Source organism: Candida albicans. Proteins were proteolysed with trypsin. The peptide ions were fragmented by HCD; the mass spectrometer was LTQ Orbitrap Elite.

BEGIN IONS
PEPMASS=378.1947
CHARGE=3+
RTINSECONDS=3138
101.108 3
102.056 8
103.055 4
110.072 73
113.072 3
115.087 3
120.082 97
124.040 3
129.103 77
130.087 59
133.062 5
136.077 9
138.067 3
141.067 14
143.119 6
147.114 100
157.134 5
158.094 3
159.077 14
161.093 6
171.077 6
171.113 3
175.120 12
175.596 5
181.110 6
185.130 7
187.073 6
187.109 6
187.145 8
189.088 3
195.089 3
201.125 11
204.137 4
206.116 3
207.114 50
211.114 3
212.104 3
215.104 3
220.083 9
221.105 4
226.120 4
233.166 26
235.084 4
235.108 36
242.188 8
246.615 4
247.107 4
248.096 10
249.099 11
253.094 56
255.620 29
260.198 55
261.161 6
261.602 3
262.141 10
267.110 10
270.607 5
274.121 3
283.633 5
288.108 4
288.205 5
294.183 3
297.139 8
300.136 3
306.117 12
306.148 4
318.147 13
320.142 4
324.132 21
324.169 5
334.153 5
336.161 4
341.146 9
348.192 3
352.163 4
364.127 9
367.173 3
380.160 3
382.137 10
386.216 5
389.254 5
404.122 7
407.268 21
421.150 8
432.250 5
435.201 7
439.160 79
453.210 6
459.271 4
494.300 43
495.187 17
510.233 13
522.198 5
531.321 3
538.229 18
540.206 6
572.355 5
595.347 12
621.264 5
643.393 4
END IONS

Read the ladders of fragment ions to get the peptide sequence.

A precursor at m/z 378.1947 with charge 3+ means a neutral mass of 1131.562 Da.

From a start of water plus a proton (19.018), the y ions read from the C-terminal end:
y1 147.114: +128.096 = K
y2 260.198: +113.084 = L/I
y3 407.268: +147.070 = F
y4 494.300: +87.032 = S
y5 595.347: +101.047 = T
Mass difference, last y ion to MH+: 537.22 = a gap, not read here

Reading from the N-terminal end, the b series starts at a proton (1.007):
b 187.073: +186.066 = a gap that may be W, or A + D, or E + G (this step gives no order)
b 324.132: +137.059 = H
b 439.160: +115.028 = D
b 538.229: +99.069 = V

Together the steps give [186.066 Da]HDVTSFLK, with each open stretch written as its mass. Leu and Ile weigh the same, so both are written L.

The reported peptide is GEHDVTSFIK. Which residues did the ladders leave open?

186.066: GE, 186.064 by calculation
Total: 1131.556 Da calculated, 1131.562 Da from the precursor.

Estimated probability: 99%
Peak annotations: 101.108 immonium K; 102.056 immonium E; 110.072 immonium H; 120.082 immonium F; 129.103 y(1)-H2O; 130.087 y(1)-NH3; 147.114 y(1); 159.077 a(2); 161.093 internal TS-CO; 171.077 internal TS-H2O; 187.073 b(2); 187.109 internal DV-CO; 189.088 internal TS; 201.125 internal VT; 204.137 y(3)^2; 207.114 internal SF-CO; 215.104 internal DV; 220.083 b(4)^2; 233.166 internal FI-CO; 235.108 internal SF; 242.188 y(2)-H2O; 249.099 internal EH-H2O; 253.094 internal HD; 260.198 y(2); 261.161 internal FI; 267.110 internal EH; 320.142 b(6)^2; 324.132 b(3); 348.192 internal SFI; 352.163 internal HDV; 364.127 internal EHD-H2O; 382.137 internal EHD; 389.254 y(3)-H2O; 407.268 y(3); 421.150 b(4)-H2O; 439.160 b(4); 453.210 internal HDVT; 494.300 y(4); 510.233 a(5); 538.229 b(5); 595.347 y(5); 621.264 b(6)-H2O